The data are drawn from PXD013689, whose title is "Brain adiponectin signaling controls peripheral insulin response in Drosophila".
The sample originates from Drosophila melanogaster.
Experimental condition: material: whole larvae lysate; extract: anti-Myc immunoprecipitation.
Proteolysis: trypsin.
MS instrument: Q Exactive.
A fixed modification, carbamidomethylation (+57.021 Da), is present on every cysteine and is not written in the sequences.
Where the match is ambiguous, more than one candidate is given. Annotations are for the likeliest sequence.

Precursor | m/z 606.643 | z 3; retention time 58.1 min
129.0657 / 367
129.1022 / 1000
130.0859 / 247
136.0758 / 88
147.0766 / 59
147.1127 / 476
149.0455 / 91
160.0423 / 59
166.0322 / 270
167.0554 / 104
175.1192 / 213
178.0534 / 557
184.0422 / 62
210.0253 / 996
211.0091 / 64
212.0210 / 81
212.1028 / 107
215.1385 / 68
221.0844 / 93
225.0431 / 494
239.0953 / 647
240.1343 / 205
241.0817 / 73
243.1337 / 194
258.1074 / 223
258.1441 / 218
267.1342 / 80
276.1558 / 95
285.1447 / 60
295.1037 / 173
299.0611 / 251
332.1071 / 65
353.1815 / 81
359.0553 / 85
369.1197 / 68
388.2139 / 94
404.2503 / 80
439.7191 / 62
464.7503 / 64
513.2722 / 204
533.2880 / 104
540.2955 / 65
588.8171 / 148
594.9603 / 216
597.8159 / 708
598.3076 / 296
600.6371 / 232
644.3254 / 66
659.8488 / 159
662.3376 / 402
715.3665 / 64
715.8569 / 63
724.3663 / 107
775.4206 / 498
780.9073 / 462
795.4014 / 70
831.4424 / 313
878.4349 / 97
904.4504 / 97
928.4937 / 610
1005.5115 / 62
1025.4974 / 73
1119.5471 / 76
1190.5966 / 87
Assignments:
147.1127,y(1)
276.1558,y(2)
404.2503,y(3)
533.2880,y(4)
662.3376,y(5)
775.4206,y(6)
388.2139,y(6)²⁺
904.4504,y(7)
1005.5115,y(8)
1119.5471,y(9)
1190.5966,y(10)
659.8488,y(11)²⁺
724.3663,y(12)²⁺
780.9073,y(13)²⁺
258.1074,b(2)
129.1022,y(1)-H2O
130.0859,y(1)-NH3
258.1441,y(2)-H2O
644.3254,y(5)-H2O
715.3665,y(12)-H2O²⁺
715.8569,y(12)-NH3²⁺
241.0817,b(2)-NH3
353.1815,b(3)-H2O
795.4014,b(7)-H2O
1025.4974,b(9)-H2O
600.6371,precursor-H2O³⁺
Potential peptides:
1) EQLEKANTELEEKEK (99%)
Mods: none
Formula: C76H128N20O31
Calculated monoisotopic mass: 1816.9054 Da
Intensity explained: 38%
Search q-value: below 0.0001
Protein match: Tropomyosin-2 (Tm2, P09491)
Residues: 62-76
Measured neutral mass: 1816.907 Da
Order not shown by the fragments: E1-Q2